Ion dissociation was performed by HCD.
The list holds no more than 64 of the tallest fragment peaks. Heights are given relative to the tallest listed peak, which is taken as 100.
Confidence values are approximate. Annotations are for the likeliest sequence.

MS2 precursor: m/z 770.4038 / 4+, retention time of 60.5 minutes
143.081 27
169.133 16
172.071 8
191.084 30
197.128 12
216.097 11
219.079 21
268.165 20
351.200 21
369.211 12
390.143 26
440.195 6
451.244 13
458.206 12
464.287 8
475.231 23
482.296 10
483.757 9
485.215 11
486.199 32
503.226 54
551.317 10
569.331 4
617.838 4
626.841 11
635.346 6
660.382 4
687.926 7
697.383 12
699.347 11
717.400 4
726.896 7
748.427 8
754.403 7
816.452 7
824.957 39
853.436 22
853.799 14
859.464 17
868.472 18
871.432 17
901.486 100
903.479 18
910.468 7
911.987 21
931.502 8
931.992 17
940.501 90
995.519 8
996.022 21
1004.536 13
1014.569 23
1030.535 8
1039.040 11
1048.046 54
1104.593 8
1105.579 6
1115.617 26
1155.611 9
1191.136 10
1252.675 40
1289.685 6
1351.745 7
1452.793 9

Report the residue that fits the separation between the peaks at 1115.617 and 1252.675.
The spacing comes out at 137.058. That corresponds to histidine (H), residue mass 137.059.

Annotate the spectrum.
  660.382 y5+
  717.400 y6+
  901.486 y8+
  451.244 y8++
  1014.569 y9+
  1115.617 y10+
  1252.675 y11+
  626.841 y11++
  1351.745 y12+
  1452.793 y13+
  726.896 y13++
  824.957 y15++
  868.472 y16++
  911.987 y17++
  940.501 y18++
  1004.536 y19++
  1048.046 y20++
  1104.593 y21++
  859.464 y25+++
  219.079 b2+
  390.143 b4+
  503.226 b5+
  699.347 b7+
  871.432 b9+
  617.838 y11-H2O++
  816.452 y15-NH3++
  903.479 y17-NH3++
  931.502 y18-H2O++
  931.992 y18-NH3++
  995.519 y19-H2O++
  996.022 y19-NH3++
  1039.040 y20-H2O++
  485.215 b5-H2O+
  486.199 b5-NH3+
  191.084 a2+
  475.231 a5+
  169.133 int PV-CO
  172.071 int GN
  197.128 int PV
  216.097 int SQ
  268.165 int PVA
  369.211 int PVAT
  482.296 int PVATL
  569.331 int PVATLS
  635.346 int PVTVHT

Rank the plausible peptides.
1) SMGNIPVATLSQGSSPVTVHTLPSGPQLFR	very strong, 99%

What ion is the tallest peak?
The peak at m/z 901.486 is the ion y8+, which here means the last 8 residues (PSGPQLFR), charge 1+.